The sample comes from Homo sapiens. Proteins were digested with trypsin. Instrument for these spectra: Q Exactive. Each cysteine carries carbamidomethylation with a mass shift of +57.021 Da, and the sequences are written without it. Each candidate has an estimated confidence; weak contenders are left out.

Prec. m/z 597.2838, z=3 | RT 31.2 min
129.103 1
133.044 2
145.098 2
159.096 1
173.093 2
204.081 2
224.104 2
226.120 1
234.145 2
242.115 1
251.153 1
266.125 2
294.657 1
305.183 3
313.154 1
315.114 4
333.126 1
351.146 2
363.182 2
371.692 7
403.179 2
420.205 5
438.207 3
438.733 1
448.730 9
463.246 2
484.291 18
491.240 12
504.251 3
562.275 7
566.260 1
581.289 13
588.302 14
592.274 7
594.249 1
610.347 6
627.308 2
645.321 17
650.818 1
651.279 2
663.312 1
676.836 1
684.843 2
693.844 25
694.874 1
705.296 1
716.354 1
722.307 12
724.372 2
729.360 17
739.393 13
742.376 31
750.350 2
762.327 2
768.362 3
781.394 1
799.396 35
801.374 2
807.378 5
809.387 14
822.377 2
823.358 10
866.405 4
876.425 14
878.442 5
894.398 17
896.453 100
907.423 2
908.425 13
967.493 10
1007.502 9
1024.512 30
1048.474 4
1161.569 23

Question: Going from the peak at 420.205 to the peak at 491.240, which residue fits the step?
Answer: Spacing 71.035 -> alanine (A), residue mass 71.037.

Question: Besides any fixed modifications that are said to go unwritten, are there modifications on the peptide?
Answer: No modification to report.

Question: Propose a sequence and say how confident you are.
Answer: ATCAPQHGAPGPGPADASK - strong

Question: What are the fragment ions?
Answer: y1-H2O = 129.103, imm C(cam) = 133.044, a2 = 145.098, b2 = 173.093, internal-PQ = 226.120, y2 = 234.145, internal-QH = 266.125, y6++ = 294.657, y3 = 305.183, b3-H2O = 315.114, b3 = 333.126, y8-NH3++ = 363.182, y8++ = 371.692, y4-NH3 = 403.179, y4 = 420.205, y10++ = 448.730, y5 = 491.240, y12-NH3++ = 504.251, y13++ = 581.289, y6 = 588.302, y7-H2O = 627.308, y7 = 645.321, y15-H2O++ = 684.843, y15++ = 693.844, y8-H2O = 724.372, y16++ = 729.360, y8 = 742.376, y9-H2O = 781.394, y9 = 799.396, y17++ = 809.387, b18++ = 822.377, b8 = 823.358, a9 = 866.405, y10-H2O = 878.442, b9 = 894.398, y10 = 896.453, y11 = 967.493, y12-NH3 = 1007.502, y12 = 1024.512, b11 = 1048.474, y13 = 1161.569